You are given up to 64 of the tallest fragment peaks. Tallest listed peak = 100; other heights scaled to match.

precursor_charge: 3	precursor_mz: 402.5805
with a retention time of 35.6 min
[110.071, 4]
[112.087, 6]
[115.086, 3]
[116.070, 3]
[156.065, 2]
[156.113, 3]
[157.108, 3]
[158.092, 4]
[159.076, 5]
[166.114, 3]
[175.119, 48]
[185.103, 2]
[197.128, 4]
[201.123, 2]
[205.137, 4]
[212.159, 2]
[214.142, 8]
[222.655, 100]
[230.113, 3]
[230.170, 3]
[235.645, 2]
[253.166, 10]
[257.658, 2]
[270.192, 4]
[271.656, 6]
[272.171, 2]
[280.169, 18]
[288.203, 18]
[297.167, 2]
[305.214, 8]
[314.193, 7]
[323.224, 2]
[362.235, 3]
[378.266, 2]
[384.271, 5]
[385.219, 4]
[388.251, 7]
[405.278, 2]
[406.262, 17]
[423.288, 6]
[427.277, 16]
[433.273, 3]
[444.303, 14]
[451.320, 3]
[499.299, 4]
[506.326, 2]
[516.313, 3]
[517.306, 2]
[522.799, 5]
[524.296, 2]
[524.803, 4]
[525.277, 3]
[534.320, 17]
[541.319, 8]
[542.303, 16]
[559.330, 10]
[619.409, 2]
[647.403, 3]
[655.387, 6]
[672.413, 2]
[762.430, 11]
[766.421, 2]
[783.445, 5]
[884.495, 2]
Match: [+304.2071]-TQLDLRR (prob. 99%)
Mods: a TMTpro tag on the N-terminus
Formula: C45[13C]7H93N15[15N]2O15
Monoisotopic mass: 1204.7213 Da
Share of listed intensity explained: 73%
Backbone bonds with an ion: 6 of 6
Organism: Homo sapiens
Residues the ladder does not order: none
Matched peaks:
- 175.119: y1 +R
- 166.114: y2++ +R
- 444.303: y3 +L
- 222.655: y3++
- 559.330: y4 +D
- 280.169: y4++
- 672.413: y5 +L
- 406.262: b1 +[+304.2071]-T
- 534.320: b2 +Q
- 647.403: b3 +L
- 762.430: b4 +D
- 516.313: b6++ +LR
- 157.108: y1-H2O
- 158.092: y1-NH3
- 314.193: y2-NH3
- 427.277: y3-NH3
- 214.142: y3-NH3++
- 541.319: y4-H2O
- 542.303: y4-NH3
- 271.656: y4-NH3++
- 655.387: y5-NH3
- 783.445: y6-NH3
- 378.266: a1
- 506.326: a2
- 619.409: a3
- 270.192: LR internal
- 385.219: DLR internal
- 112.087: immonium R-NH3
- 305.214: intact tag

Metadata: Taxon: Homo sapiens. Proteolysis was carried out with trypsin. Mass spectrometer Orbitrap Exploris 480, fragmentation HCD.